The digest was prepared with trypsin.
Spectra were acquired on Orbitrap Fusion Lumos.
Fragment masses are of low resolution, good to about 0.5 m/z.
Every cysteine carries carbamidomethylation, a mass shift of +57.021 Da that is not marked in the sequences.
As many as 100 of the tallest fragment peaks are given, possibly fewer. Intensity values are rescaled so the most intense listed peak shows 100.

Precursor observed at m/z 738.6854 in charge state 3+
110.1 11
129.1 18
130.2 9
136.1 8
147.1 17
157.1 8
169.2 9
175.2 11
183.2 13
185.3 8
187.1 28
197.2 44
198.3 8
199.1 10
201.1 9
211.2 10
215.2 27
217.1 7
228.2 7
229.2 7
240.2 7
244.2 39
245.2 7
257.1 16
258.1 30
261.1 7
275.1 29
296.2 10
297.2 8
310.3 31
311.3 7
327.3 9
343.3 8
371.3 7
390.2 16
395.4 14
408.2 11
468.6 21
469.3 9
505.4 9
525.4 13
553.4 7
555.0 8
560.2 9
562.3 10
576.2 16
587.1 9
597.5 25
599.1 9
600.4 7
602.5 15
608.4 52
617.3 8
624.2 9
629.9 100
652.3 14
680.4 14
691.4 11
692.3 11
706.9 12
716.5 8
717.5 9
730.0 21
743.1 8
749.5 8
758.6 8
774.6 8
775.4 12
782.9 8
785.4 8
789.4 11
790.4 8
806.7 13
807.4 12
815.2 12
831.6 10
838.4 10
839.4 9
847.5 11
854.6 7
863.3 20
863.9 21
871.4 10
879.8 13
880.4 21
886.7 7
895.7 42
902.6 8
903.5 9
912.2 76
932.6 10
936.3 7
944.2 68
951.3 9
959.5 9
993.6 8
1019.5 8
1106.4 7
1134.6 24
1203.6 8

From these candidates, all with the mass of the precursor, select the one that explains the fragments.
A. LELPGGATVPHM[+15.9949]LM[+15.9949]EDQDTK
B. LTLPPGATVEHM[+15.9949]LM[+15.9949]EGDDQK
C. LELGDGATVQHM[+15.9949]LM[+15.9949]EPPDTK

B

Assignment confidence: confident, 99%
Interpreted peaks: 147.1 y1 | 275.1 y2 | 390.2 y3 | 505.4 y4 | 562.3 y5 | 691.4 y6 | 838.4 y7 | 951.3 y8 | 782.9 y13 2+ | 895.7 y16 2+ | 597.5 y16 3+ | 944.2 y17 2+ | 629.9 y17 3+ | 215.2 b2 | 257.1 y2-H2O | 258.1 y2-NH3 | 197.2 b2-H2O | 310.3 b3-H2O | 187.1 a2 | 110.1 imm(H)